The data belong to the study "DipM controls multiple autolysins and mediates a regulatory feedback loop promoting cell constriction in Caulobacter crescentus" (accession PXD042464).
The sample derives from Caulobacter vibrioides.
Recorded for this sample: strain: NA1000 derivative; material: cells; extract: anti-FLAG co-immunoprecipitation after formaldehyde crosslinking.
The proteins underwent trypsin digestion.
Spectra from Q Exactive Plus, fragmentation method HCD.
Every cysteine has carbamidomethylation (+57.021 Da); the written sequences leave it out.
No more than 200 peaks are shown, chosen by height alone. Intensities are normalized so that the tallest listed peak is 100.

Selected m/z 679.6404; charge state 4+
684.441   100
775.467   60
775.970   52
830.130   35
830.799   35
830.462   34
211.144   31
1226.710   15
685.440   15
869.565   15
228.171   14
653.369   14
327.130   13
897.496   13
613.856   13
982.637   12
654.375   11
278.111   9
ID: KVPDNIENKQPLIEDLGKPLTVVR (prob. 0.90)
Mods: none
Chemical formula: C121H207N33O37
Monoisotopic mass: 2714.5331 Da
Precursor mass error: -0.2 ppm
From protein: Lysine--tRNA ligase (lysS, B8GXH3)
Protein positions: 118-141
Residues the ladder does not order: K1-V2, P3-Q10, P11-I13, E14-D15, G17-K18, P19-R24
What each peak is:
y6	684.441
y8	869.565
y9	982.637
y11	1226.710
y11^2+	613.856
y14^2+	775.467
y22^3+	830.130
b2	228.171
b2-17	211.144
int(PDN)	327.130
y6 isotope	685.440
y14^2+ isotope	775.970
y22^3+ isotope	830.462
y22^3+ 2nd isotope	830.799